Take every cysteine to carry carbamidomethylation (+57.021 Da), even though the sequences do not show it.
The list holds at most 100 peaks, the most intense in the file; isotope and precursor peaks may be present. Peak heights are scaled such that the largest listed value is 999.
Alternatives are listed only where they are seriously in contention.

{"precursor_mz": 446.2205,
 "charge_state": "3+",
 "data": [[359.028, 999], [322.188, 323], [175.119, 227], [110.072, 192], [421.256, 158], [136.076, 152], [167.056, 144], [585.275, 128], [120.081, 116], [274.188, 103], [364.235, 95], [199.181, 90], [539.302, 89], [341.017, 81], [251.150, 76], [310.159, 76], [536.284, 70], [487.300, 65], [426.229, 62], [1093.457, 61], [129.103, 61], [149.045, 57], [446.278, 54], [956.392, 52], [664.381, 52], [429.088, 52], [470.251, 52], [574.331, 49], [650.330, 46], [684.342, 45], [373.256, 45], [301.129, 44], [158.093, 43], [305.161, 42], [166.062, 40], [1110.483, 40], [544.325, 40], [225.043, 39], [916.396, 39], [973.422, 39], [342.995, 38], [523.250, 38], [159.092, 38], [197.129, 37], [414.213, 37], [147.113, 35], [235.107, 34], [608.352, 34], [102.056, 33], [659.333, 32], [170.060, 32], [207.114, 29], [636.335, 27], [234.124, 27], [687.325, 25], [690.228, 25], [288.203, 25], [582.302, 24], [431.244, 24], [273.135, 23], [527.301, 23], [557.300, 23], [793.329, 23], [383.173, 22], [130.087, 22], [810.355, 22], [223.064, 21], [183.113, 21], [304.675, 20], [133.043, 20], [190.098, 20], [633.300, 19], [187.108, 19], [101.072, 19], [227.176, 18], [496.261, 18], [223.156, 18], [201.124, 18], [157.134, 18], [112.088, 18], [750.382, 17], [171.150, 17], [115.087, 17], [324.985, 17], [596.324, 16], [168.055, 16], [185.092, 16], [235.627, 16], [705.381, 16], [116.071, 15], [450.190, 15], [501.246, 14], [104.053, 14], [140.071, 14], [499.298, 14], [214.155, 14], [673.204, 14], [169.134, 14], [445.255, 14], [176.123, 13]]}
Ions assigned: 175.119 y1 +R, 322.188 y2 +F, 421.256 y3 +V, 536.284 y4 +D, 650.330 y5 +N, 810.355 y6 +C, 973.422 y7 +Y, 1110.483 y8 +H, 227.176 b2 +LI, 364.235 b3 +H, 527.301 b4 +Y, 687.325 b5 +C, 916.396 b7 +ND, 158.093 y1-NH3, 305.161 y2-NH3, 633.300 y5-NH3, 793.329 y6-NH3, 956.392 y7-NH3, 1093.457 y8-NH3, 450.190 b7-NH3^2, 199.181 a2, 659.333 a5, 414.213 internal-IHY, 110.072 H immonium, 112.088 R-NH3 immonium, 120.081 F immonium, 133.043 C(cam) immonium, 136.076 Y immonium, 176.123 y1 isotope
Sequences that fit:
#1 LIHYCNDVFR (confidence 0.99)
Chemical formula: C60H89N17O16S
Monoisotopic mass: 1335.6394 Da
Precursor mass error: +0.2 ppm
Share of listed intensity explained: 37%
Cleavages seen: 8 of 9
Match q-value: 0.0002
Protein match: Rib72 protein-like protein (Tb10.6k15.2920, Q38AJ5)
Position in protein: 410-419
Precursor neutral mass: 1335.640 Da
Order not shown by the fragments: none

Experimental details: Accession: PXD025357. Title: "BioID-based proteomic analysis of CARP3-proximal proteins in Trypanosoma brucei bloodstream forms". The specimen is from Trypanosoma brucei. Sample conditions: material: cells; time: bloodstream form. Proteolytic enzyme: trypsin. These spectra were measured on Q Exactive. Peaks come from MaxQuant's processed lists, in which most multiply charged fragments are given as 1+.